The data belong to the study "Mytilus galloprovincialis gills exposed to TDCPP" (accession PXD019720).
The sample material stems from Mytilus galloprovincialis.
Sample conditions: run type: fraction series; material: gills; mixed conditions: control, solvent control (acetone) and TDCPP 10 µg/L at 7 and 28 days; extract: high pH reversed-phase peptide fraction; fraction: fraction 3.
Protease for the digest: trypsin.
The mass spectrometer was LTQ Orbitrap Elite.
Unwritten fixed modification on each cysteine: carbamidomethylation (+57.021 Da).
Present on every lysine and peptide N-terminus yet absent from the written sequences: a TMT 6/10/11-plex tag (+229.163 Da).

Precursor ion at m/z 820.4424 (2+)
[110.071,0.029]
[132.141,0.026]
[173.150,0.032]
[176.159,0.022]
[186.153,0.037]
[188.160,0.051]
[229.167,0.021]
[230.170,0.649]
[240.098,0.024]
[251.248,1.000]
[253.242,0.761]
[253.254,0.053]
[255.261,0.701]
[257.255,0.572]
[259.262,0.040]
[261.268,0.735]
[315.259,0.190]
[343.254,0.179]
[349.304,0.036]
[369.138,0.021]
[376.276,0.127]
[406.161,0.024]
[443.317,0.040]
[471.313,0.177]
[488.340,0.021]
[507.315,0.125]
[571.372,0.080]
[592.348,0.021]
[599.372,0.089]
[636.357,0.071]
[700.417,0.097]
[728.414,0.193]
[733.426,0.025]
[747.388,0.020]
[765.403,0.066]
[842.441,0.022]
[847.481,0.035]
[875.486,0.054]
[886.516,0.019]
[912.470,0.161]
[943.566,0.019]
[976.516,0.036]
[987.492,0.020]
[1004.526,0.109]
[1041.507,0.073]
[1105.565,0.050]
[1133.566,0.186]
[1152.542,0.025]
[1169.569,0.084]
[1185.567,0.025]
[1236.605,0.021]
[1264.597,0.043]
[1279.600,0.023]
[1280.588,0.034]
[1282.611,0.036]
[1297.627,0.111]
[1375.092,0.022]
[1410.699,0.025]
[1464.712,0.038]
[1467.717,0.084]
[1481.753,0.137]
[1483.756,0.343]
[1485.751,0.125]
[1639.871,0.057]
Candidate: LQQEFEEMK
Assignment confidence: firm, 99%
Modified residues: only the fixed ones
Molecular formula: C67[13C]8H120N14[15N]2O22S
Monoisotopic mass: 1638.8693 Da
Precursor mass error: +0.6 ppm
Matched intensity: 37%
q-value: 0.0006
Observed mass: 1638.870 Da
Order not shown by the fragments: none
Annotated peaks: whole tag 230.170 | a1 315.259 | b1 343.254 | y1 376.276 | internal-EFE 406.161 | a2 443.317 | b2 471.313 | y2 507.315 | a3 571.372 | b3 599.372 | y3 636.357 | a4 700.417 | b4 728.414 | y4-H2O 747.388 | y4 765.403 | b5 875.486 | y5 912.470 | b6-NH3 987.492 | b6 1004.526 | y6 1041.507 | a7 1105.565 | b7 1133.566 | y7-NH3 1152.542 | y7 1169.569 | a8 1236.605 | b8 1264.597 | y8 1297.627 | precursor 1639.871